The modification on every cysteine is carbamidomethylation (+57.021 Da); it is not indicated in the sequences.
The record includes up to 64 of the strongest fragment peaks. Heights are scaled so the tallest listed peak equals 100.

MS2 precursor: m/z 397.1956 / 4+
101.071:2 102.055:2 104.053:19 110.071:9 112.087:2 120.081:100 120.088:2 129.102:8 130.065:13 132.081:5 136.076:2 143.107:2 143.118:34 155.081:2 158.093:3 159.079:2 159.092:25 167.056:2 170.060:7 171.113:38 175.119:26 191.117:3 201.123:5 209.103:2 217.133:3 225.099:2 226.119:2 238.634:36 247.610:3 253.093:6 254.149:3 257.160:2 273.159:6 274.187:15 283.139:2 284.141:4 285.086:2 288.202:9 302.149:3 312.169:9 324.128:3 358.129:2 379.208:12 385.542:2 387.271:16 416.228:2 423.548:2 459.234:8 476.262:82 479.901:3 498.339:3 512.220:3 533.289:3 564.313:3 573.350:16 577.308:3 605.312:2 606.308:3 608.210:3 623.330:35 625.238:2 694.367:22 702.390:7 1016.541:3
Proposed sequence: MWDHADKEWLVR [99%]
Calculated mass: 1584.7507 Da
Error: +1.6 ppm
Matched intensity: 23%
Bonds covered: 8 of 11
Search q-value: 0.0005
From protein: Dynein-1-beta heavy chain, flagellar inner arm I1 complex (DHC10, Q9MBF8)
Protein positions: 2737-2748
Residues whose order the peaks leave open: M1-W2, A5-K7
Fragment annotation: [(102.055, "Imm-E"), (104.053, "Imm-M"), (110.071, "Imm-H"), (112.087, "Imm-R-NH3"), (158.093, "y1-NH3"), (159.092, "Imm-W"), (175.119, "y1"), (257.160, "y2-NH3"), (274.187, "y2"), (324.128, "int(DHA)"), (387.271, "y3"), (423.548, "y10³⁺"), (573.350, "y4"), (577.308, "y9²⁺"), (702.390, "y5"), (1016.541, "y8")]
Further peaks fit a co-eluting peptide: VAFPGFR, 2+, precursor 397.22. Ions: b2 171.113, y3 379.208, y4 476.262, y5 623.330, y6 694.367

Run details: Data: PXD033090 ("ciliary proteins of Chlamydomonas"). Sample source (organism): Chlamydomonas reinhardtii. Recorded for this sample: strain: 21gr (CC-1690, mt+); genotype: wild type; material: cilia. Cleavage enzyme: trypsin. Instrument: Q Exactive HF, HCD.